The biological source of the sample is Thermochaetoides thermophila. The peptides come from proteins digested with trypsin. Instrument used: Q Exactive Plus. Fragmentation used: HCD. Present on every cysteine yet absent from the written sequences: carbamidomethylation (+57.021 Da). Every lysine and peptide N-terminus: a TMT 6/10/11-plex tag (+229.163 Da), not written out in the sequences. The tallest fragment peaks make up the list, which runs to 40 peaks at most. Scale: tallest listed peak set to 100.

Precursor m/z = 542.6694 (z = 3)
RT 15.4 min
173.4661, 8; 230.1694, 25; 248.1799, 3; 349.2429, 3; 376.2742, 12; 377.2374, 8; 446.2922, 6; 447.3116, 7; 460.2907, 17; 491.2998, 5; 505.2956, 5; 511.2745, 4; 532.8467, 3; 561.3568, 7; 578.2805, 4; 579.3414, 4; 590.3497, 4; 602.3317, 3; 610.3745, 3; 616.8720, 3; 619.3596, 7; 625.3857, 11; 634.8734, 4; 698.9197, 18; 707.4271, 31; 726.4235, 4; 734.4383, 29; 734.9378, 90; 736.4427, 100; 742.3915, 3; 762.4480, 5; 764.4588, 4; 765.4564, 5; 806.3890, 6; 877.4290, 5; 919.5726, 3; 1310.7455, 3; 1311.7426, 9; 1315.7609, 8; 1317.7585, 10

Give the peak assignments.
376.27 is y1, 447.31 is y2, 610.37 is y3, 707.43 is y4, 532.85 is y5^2+, 561.36 is y6^2+, 625.39 is y7^2+, 377.24 is b1, 505.30 is b2, 919.57 is b4, 460.29 is b4^2+, 590.35 is b6^2+, 349.24 is a1, 230.17 is whole tag

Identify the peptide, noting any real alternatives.
FQGKPYAK
Assignment confidence: 99%
Runners-up: nothing close

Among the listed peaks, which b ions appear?
b1, b2, b4 and b6.

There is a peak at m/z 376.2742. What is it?
The peak at m/z 376.2742 comes from y1, that is, the last residue (K), charge 1+.

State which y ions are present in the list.
y1, y2, y3, y4, y5, y6 and y7.

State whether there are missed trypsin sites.
Count: 0.